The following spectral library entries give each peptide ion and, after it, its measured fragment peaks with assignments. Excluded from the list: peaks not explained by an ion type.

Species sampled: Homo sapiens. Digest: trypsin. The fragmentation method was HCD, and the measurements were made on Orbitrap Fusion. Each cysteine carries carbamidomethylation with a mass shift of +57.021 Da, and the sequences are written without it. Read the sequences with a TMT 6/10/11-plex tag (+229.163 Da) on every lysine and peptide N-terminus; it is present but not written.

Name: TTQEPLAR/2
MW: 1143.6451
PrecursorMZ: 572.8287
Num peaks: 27
157.108 5 y1-18
158.092 20 y1-17
175.118 100 y1
183.148 18 int. PL-28
211.143 10 int. PL
229.129 21 y2-17
230.113 8 int. TQ
230.169 59 intact tag
246.156 12 y2
282.179 7 int. PLA
303.222 13 a1
331.218 15 b1
432.266 19 b2
439.263 32 y4-17
456.291 80 y4
532.329 8 a3
542.313 7 b3-18
560.322 41 b3
563.820 6 prec-18^2+
661.370 26 a4
672.340 5 b4-17
689.364 97 b4
713.392 7 y6
786.420 15 b5
814.440 23 y7
871.504 15 a6
899.498 18 b6
Match confidence: near certain

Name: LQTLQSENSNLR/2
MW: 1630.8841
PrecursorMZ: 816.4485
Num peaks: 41
158.092 10 y1-17
175.119 42 y1
202.082 8 int. NS
217.083 3 int. SE
230.170 100 intact tag
271.177 6 y2-17
288.203 7 y2
315.259 32 a1
343.254 42 b1
385.220 8 y3-17
402.244 4 y3
443.317 7 a2
471.314 32 b2
489.273 7 y4
544.365 7 a3
554.351 4 b3-18
572.359 26 b3
586.291 8 y5-17
603.319 22 y5
657.450 7 a4
667.440 4 b4-18
685.443 27 b4
732.367 5 y6
785.505 4 a5
807.445 9 prec-18^2+
807.937 13 prec-17^2+
813.503 26 b5
819.395 15 y7
882.526 4 b6-18
900.533 10 b6
947.454 17 y8
1011.572 3 b7-18
1029.577 13 b7
1060.539 16 y9
1143.613 9 b8
1161.582 29 y10
1230.651 3 b9
1271.629 6 y11-18
1272.619 13 y11-17
1289.642 30 y11
1344.702 6 b10
Match confidence: near certain

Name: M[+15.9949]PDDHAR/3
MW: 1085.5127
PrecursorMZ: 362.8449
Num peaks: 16
158.092 6 y1-17
175.119 32 y1
192.110 30 y3^2+
229.130 4 y2-17
230.169 100 intact tag
240.619 5 y4-18^2+
246.156 42 y2
249.624 15 y4^2+
341.510 7 prec-64^3+
355.663 9 y6^2+
366.187 5 y3-17
377.206 15 b1
383.215 20 y3
498.242 9 y4
525.285 23 b3-64
613.271 6 y5
Match confidence: near certain